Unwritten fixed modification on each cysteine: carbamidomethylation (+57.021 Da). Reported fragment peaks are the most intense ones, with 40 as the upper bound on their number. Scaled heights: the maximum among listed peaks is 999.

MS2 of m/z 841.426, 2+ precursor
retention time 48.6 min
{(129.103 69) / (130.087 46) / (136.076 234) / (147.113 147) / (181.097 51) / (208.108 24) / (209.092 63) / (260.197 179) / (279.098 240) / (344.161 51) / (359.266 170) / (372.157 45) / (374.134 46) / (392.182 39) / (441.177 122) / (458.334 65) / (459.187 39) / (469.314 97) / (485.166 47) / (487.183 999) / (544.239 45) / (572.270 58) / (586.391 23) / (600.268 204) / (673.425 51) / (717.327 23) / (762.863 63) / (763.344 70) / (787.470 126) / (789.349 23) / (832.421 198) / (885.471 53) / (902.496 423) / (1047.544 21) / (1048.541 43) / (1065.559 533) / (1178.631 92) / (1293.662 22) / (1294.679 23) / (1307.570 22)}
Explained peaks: y1 +K at 147.113; y2 +L at 260.197; y3 +V at 359.266; y4 +V at 458.334; y5 +Q at 586.391; y6 +S at 673.425; y7 +N at 787.470; y8 +D at 902.496; y9 +Y at 1065.559; y11 +DL at 1293.662; y1-H2O at 129.103; y1-NH3 at 130.087; y8-NH3 at 885.471; y9-H2O at 1047.544; y9-NH3 at 1048.541; b2-H2O at 208.108; b2-NH3 at 209.092; b3-NH3 at 372.157; b4-NH3 at 487.183; b5-NH3 at 600.268; precursor-H2O^2 at 832.421; internal YD at 279.098; internal YDL at 392.182; imm(Y) at 136.076
Candidate peptides:
1. QPYDLYDNSQVVLK: 0.99
Mods: none
Chemical formula: C76H116N18O25
Intensity explained: 82%
Bonds covered: 10 of 13
Source protein: Cytoplasmic tyrosine-protein kinase BMX (BMX, P51813)
Location: 611-624
Organism: Homo sapiens
Stretches of unproven order: Q1-Y3, D4-L5

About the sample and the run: In terms of species, the sample is from Homo sapiens. The protease used was trypsin. Note that fragmentation was by HCD.